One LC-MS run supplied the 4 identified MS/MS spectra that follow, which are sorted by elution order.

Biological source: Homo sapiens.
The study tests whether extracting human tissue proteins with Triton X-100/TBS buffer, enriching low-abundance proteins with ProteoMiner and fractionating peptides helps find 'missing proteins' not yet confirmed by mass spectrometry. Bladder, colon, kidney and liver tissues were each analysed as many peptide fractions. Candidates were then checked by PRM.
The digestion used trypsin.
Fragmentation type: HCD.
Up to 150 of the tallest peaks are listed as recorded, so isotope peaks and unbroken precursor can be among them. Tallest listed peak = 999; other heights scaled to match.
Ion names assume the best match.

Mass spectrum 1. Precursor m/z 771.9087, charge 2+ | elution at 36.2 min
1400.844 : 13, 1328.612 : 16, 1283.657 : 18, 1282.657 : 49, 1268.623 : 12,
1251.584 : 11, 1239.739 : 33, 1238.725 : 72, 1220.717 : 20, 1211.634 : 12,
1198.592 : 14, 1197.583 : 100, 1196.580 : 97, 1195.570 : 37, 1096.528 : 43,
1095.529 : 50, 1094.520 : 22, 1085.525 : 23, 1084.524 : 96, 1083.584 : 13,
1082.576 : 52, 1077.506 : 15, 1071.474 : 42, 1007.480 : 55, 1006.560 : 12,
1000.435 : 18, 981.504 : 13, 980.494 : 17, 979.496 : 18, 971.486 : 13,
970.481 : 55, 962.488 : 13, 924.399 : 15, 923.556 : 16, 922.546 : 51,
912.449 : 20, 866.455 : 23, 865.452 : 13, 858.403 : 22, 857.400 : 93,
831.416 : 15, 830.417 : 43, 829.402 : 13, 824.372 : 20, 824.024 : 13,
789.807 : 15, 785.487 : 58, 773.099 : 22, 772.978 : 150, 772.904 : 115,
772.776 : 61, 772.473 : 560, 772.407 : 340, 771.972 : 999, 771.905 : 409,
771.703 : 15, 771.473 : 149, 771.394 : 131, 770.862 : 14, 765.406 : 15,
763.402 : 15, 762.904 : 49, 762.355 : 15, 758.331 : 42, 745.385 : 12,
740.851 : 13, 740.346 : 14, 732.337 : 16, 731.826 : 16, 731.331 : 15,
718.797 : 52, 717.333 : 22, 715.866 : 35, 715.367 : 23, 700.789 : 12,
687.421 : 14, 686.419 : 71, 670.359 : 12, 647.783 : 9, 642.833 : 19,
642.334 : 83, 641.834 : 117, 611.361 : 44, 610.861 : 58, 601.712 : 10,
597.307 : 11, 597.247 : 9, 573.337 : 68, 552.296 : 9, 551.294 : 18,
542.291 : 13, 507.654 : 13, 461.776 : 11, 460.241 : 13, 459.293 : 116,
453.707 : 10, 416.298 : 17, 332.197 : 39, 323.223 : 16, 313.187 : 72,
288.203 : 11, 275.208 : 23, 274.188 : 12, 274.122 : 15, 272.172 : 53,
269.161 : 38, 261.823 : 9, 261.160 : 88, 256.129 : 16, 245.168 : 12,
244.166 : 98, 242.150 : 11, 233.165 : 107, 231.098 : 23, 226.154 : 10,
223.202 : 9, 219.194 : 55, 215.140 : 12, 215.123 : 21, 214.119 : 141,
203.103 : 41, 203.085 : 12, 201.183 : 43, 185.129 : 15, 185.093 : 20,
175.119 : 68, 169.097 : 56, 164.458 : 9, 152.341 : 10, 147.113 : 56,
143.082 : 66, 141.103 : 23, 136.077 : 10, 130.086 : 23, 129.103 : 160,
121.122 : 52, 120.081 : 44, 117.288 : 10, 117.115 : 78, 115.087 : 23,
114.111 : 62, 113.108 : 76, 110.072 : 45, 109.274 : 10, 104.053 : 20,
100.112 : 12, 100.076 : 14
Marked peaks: 147.11 -> y1; 275.21 -> y2; 459.29 -> y4; 573.34 -> y5; 686.42 -> y6; 785.49 -> y7; 922.55 -> y8; 461.78 -> y8^2; 1082.58 -> y9; 1282.66 -> y11; 641.83 -> y11^2; 715.37 -> y12^2; 261.16 -> b2; 332.20 -> b3; 758.33 -> b6; 857.40 -> b7; 970.48 -> b8; 1084.52 -> b9; 129.10 -> y1-H2O; 130.09 -> y1-NH3; 597.31 -> y10-H2O^2; 1251.58 -> b11-NH3; 233.17 -> a2; 829.40 -> a7; 762.90 -> prec-H2O^2; 771.91 -> prec^2; 313.19 -> int PSK; 110.07 -> imm(H); 120.08 -> imm(F); 642.33 -> y11^2 isotope; 642.83 -> y11^2 2nd isotope; 687.42 -> y6 isotope; 715.87 -> y12^2 isotope; 763.40 -> prec-H2O^2 isotope; 772.41 -> prec^2 isotope; 772.90 -> prec^2 2nd isotope; 858.40 -> b7 isotope; 923.56 -> y8 isotope; 971.49 -> b8 isotope; 1083.58 -> y9 isotope; 1085.53 -> b9 isotope; 1283.66 -> y11 isotope
Interpretation: LFAEC(+57.02)HVINPSKK
Reliability: near certain, 99%
Formula: C69H111N19O19S
Calculated mass: 1541.8024 Da

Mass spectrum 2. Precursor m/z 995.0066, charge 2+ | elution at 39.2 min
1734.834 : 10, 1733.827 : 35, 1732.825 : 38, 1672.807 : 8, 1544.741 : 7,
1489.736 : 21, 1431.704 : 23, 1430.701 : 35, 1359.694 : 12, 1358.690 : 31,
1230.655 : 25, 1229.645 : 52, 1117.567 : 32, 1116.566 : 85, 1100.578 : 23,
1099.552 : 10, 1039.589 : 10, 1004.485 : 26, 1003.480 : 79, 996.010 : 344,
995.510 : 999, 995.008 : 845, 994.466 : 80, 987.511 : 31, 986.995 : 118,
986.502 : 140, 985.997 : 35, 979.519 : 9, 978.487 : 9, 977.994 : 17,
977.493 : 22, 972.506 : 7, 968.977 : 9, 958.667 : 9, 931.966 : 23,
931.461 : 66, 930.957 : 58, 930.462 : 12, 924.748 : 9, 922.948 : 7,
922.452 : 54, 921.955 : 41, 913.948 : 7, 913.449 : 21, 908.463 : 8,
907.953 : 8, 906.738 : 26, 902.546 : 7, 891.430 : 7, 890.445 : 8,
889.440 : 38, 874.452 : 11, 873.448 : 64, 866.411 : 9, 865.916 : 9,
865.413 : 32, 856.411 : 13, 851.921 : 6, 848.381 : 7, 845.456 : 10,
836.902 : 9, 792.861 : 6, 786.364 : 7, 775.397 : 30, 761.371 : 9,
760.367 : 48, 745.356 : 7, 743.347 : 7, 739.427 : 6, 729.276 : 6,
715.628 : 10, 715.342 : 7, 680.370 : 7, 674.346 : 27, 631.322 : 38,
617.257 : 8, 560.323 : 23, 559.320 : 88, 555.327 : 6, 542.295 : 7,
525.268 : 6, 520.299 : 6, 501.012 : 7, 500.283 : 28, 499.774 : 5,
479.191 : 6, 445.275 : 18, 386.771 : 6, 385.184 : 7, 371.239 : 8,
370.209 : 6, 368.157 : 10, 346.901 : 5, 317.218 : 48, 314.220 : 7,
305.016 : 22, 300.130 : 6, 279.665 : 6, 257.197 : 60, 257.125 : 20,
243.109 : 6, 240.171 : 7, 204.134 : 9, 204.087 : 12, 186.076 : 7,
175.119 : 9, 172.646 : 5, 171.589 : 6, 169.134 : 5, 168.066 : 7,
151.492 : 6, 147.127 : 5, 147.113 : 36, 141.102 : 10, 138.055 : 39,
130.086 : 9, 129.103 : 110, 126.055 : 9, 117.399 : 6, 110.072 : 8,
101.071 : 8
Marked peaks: 147.11 -> y1; 317.22 -> y3; 445.28 -> y4; 559.32 -> y5; 674.35 -> y6; 775.40 -> y7; 889.44 -> y8; 1003.48 -> y9; 1116.57 -> y10; 1229.65 -> y11; 1358.69 -> y12; 1489.74 -> y13; 1732.83 -> y16; 930.96 -> y17^2; 257.20 -> b2; 314.22 -> b3; 371.24 -> b4; 500.28 -> b5; 631.32 -> b6; 760.37 -> b7; 873.45 -> b8; 1100.58 -> b10; 1430.70 -> b13; 1544.74 -> b14; 1672.81 -> b15; 836.90 -> b15^2; 865.41 -> b16^2; 921.96 -> b17^2; 129.10 -> y1-H2O; 130.09 -> y1-NH3; 542.30 -> y5-NH3; 922.45 -> y17-NH3^2; 240.17 -> b2-NH3; 743.35 -> b7-NH3; 913.45 -> b17-NH3^2; 845.46 -> a8; 986.00 -> prec-H2O^2; 986.50 -> prec-NH3^2; 995.01 -> prec^2; 243.11 -> int NQ; 300.13 -> int NQG; 101.07 -> imm(Q); 560.32 -> y5 isotope; 761.37 -> b7 isotope; 865.92 -> b16^2 isotope; 866.41 -> b16^2 2nd isotope; 874.45 -> b8 isotope; 890.45 -> y8 isotope; 913.95 -> b17-NH3^2 isotope; 922.95 -> y17-NH3^2 isotope; 931.46 -> y17^2 isotope; 931.97 -> y17^2 2nd isotope; 987.00 -> prec-NH3^2 isotope; 995.51 -> prec^2 isotope; 996.01 -> prec^2 2nd isotope; 1004.49 -> y9 isotope; 1117.57 -> y10 isotope; 1230.66 -> y11 isotope; 1359.69 -> y12 isotope; 1431.70 -> b13 isotope; 1733.83 -> y16 isotope; 1734.83 -> y16 2nd isotope
Interpretation: KKGGEMEILNNTDNQGIK
Reliability: near certain, 99%
Formula: C82H141N25O30S
Calculated mass: 1987.9997 Da

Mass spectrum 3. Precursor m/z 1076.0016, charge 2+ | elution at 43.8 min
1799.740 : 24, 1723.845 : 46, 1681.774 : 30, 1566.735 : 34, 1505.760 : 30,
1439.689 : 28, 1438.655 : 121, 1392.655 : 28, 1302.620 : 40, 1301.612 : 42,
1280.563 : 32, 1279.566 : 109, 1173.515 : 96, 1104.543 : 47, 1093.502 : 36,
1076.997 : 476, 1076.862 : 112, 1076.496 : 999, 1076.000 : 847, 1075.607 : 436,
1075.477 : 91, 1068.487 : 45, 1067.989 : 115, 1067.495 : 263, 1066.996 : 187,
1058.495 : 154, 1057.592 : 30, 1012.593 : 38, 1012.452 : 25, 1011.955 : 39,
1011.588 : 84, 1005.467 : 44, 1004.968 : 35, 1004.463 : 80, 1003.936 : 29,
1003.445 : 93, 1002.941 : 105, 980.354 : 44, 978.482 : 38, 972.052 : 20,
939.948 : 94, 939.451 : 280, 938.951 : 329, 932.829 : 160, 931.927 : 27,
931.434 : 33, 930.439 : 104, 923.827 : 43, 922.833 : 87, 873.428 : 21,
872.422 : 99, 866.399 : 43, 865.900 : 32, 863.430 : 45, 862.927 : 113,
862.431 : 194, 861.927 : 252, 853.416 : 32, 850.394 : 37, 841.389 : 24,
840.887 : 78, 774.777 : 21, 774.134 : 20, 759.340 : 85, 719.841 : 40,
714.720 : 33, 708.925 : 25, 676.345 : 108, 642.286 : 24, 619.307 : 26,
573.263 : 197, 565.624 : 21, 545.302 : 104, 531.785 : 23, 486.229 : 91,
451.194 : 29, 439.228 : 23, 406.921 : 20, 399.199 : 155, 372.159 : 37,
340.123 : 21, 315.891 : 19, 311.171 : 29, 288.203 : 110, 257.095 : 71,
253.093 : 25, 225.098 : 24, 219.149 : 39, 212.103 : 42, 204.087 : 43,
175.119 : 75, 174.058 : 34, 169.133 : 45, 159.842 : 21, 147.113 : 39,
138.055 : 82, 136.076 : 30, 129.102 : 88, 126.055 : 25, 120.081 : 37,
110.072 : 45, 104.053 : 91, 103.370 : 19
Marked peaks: 147.11 -> y1; 399.20 -> y3; 486.23 -> y4; 573.26 -> y5; 759.34 -> y6; 872.42 -> y7; 1058.50 -> y9; 1173.52 -> y10; 1301.61 -> y11; 1438.66 -> y12; 719.84 -> y12^2; 1566.74 -> y14; 840.89 -> y15^2; 938.95 -> y17^2; 1004.46 -> y18^2; 372.16 -> b3; 642.29 -> b6; 850.39 -> b8; 978.48 -> b9; 1093.50 -> b10; 1279.57 -> b12; 1392.66 -> b13; 1002.94 -> b18^2; 129.10 -> y1-H2O; 930.44 -> y17-NH3^2; 257.10 -> b2-H2O; 1067.00 -> prec-H2O^2; 1076.00 -> prec^2; 225.10 -> int SH; 253.09 -> int HD; 311.17 -> int PVN; 340.12 -> int SHD; 439.23 -> int PVNGA; 104.05 -> imm(M); 110.07 -> imm(H); 841.39 -> y15^2 isotope; 873.43 -> y7 isotope; 939.45 -> y17^2 isotope; 939.95 -> y17^2 2nd isotope; 1003.45 -> b18^2 isotope; 1004.97 -> y18^2 isotope; 1005.47 -> y18^2 2nd isotope; 1067.50 -> prec-H2O^2 isotope; 1067.99 -> prec-H2O^2 2nd isotope; 1068.49 -> prec-H2O^2 3rd isotope; 1076.50 -> prec^2 isotope; 1077.00 -> prec^2 2nd isotope; 1280.56 -> b12 isotope; 1302.62 -> y11 isotope
Interpretation: (+42.01)-TMPVNGAHKDADLWSSHDK
Reliability: near certain, 99%
Formula: C92H139N27O31S
Calculated mass: 2149.9851 Da

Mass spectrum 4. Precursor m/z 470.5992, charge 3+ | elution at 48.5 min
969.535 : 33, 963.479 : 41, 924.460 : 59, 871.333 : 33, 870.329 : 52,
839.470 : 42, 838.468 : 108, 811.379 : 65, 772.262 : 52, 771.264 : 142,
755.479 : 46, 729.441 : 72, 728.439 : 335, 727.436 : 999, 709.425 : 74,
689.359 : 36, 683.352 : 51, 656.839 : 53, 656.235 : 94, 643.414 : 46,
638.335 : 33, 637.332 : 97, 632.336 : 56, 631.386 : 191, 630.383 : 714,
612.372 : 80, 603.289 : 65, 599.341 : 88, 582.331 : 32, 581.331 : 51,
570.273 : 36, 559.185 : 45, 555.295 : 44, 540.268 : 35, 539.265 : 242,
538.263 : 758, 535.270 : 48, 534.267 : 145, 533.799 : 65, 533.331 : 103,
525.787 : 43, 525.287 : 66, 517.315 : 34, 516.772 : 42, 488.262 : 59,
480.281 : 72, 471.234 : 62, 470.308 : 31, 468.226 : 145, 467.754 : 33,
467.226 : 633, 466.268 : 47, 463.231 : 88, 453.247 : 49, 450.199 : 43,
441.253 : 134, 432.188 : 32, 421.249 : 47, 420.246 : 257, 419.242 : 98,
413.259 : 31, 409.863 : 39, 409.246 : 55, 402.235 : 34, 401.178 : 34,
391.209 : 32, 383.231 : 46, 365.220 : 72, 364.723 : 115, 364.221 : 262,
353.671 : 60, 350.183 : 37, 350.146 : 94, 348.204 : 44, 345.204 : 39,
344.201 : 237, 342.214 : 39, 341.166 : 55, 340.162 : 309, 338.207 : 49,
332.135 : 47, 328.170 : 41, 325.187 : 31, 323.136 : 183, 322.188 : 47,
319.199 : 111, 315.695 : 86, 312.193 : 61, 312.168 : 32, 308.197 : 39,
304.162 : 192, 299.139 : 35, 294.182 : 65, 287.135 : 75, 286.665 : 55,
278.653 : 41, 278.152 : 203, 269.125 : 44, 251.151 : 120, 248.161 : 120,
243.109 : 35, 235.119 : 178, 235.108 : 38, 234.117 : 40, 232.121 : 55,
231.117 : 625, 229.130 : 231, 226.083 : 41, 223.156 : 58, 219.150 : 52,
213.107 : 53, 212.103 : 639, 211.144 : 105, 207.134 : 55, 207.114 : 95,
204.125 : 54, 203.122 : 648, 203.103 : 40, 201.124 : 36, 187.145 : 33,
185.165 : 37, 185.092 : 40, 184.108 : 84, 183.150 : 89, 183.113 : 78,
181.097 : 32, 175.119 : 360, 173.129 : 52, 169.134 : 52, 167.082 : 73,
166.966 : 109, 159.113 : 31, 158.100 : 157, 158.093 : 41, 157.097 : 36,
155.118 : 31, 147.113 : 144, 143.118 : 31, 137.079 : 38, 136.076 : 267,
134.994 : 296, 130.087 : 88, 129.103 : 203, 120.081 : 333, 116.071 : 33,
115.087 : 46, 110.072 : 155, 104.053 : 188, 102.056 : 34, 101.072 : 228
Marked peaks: 147.11 -> y1; 248.16 -> y2; 319.20 -> y3; 420.25 -> y4; 533.33 -> y5; 630.38 -> y6; 315.70 -> y6^2; 727.44 -> y7; 364.22 -> y7^2; 969.54 -> y9; 533.80 -> y10^2; 231.12 -> b2; 344.20 -> b3; 441.25 -> b4; 555.30 -> b5; 683.35 -> b6; 129.10 -> y1-H2O; 130.09 -> y1-NH3; 116.07 -> y2-NH3^2; 402.24 -> y4-H2O; 612.37 -> y6-H2O; 709.43 -> y7-H2O; 838.47 -> y8-NH3; 419.24 -> y8-H2O^2; 525.29 -> y10-NH3^2; 581.33 -> y11-H2O^2; 203.12 -> a2; 413.26 -> a4; 183.15 -> int IP-CO; 184.11 -> int PN-CO; 211.14 -> int IP; 212.10 -> int PN; 243.11 -> int NQ; 294.18 -> int PLT-H2O; 308.20 -> int PPL; 312.19 -> int PLT; 325.19 -> int IPN; 340.16 -> int PNQ; 383.23 -> int PLTA; 409.25 -> int PPLT; 453.25 -> int IPNQ; 480.28 -> int PPLTA; 534.27 -> int PNQPP; 101.07 -> imm(Q); 104.05 -> imm(M); 204.13 -> a2 isotope; 213.11 -> int PN isotope; 232.12 -> b2 isotope; 341.17 -> int PNQ isotope; 345.20 -> b3 isotope; 364.72 -> y7^2 isotope; 421.25 -> y4 isotope; 525.79 -> y10-NH3^2 isotope; 535.27 -> int PNQPP isotope; 631.39 -> y6 isotope; 728.44 -> y7 isotope; 729.44 -> y7 2nd isotope; 839.47 -> y8-NH3 isotope
Interpretation: MVIPNQPPLTATK
Reliability: near certain, 99%
Formula: C63H108N16O18S
Calculated mass: 1408.7748 Da